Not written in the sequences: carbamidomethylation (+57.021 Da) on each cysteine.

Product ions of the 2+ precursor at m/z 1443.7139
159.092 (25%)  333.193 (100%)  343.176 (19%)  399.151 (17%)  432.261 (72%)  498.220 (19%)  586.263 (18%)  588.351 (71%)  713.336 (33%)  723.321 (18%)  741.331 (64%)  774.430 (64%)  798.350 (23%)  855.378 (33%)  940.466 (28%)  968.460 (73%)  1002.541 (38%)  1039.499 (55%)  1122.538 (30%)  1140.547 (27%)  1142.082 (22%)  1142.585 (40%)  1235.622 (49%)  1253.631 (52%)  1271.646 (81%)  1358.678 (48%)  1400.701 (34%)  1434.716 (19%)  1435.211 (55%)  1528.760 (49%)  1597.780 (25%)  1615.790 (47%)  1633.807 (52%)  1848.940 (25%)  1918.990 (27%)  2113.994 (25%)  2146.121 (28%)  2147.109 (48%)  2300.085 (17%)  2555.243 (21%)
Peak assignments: immonium W 159.092 | y2 333.193 | int VWG 343.176 | int PGDE 399.151 | y3 432.261 | int PGDEV 498.220 | b5-18 586.263 | y5 588.351 | a6 713.336 | b6-18 723.321 | b6 741.331 | y6 774.430 | b7 798.350 | b8 855.378 | a9 940.466 | b9 968.460 | y8 1002.541 | b10 1039.499 | b11-18 1122.538 | b11 1140.547 | y21(2+) 1142.082 | y21(2+) iso1 1142.585 | b12-18 1235.622 | b12 1253.631 | y11 1271.646 | y12 1358.678 | b13 1400.701 | parent-18(2+) 1434.716 | parent-17(2+) 1435.211 | b14 1528.760 | b15-18 1597.780 | b15 1615.790 | y14 1633.807 | y17 1918.990 | y20 2146.121 | y20 iso1 2147.109
ID: TSQTWHGGIATIFQSPGDEVWGVVWK, probability 99%
Theoretical neutral mass: 2885.4137 Da | Mass error: -0.1 ppm | Share of listed intensity explained: 95% | Observed mass: 2885.413 Da | Order not shown by the fragments: T1-W5, P16-D18, E19-V20, G22-V23, W25-K26

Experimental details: Organism(s): Homo sapiens. For digestion, trypsin was used. For these spectra the fragmentation method was HCD.